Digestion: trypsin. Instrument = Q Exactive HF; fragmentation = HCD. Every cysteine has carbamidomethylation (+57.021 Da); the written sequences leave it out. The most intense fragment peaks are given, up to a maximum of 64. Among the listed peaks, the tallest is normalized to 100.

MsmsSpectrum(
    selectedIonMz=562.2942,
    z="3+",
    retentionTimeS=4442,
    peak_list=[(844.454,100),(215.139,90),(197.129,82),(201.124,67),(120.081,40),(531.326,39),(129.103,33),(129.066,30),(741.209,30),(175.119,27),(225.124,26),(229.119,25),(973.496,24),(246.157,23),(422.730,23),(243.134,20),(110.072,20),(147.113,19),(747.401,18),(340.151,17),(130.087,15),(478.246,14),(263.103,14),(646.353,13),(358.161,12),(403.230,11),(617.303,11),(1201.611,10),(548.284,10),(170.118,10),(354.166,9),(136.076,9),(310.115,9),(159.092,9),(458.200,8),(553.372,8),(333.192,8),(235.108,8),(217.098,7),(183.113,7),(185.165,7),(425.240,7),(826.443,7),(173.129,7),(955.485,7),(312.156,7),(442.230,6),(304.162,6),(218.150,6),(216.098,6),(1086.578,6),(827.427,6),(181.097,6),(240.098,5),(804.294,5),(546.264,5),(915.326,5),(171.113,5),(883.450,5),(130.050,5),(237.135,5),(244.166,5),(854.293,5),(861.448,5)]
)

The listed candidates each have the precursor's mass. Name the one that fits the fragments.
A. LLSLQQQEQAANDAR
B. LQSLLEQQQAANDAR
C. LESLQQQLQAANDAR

C: LESLQQQLQAANDAR. b and y ion matches: 5 for A, 5 for B and 7 for C.

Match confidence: 0.98
Peak annotations: 175.119 (y1), 181.097 (y3²⁺), 215.139 (a2), 225.124 (b2-H2O), 243.134 (b2), 246.157 (y2), 312.156 (b3-H2O), 425.240 (b4-H2O), 458.200 (y4-NH3), 546.264 (y5), 617.303 (y6), 827.427 (b7)